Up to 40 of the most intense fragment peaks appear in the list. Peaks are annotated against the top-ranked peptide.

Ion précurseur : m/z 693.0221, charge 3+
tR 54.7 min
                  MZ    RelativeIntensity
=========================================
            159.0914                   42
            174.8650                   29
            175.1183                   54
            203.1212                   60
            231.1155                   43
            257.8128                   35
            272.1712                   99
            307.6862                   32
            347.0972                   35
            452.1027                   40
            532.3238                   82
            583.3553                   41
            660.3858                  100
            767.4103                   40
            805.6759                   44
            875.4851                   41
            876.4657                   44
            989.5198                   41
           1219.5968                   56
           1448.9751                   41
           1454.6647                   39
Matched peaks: 175.1183 (y1), 272.1712 (y2), 532.3238 (y4), 660.3858 (y5), 875.4851 (y7), 989.5198 (y8), 1219.5968 (y10), 231.1155 (b2), 203.1212 (a2), 159.0914 (W immonium)
Leading candidate: VMSLWQLETNSQQFLPR
ID confidence: 0.99
PTMs: none | Monoisotopic mass: 2076.0462 Da | Mass error: -0.9 ppm | Intensity explained: 59% | Cleavages seen: 8 of 16 | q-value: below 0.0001 | Source protein: NET1-associated nuclear protein 1 (NAN1, Q02931) | Residues: 320-336

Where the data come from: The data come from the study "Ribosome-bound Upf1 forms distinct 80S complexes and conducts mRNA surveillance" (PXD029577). Sampled organism(s): Saccharomyces cerevisiae. The sample: method: Orbitrap Fusion Lumos, C-terminal FLAG tag dataset. Proteolytic enzyme: trypsin.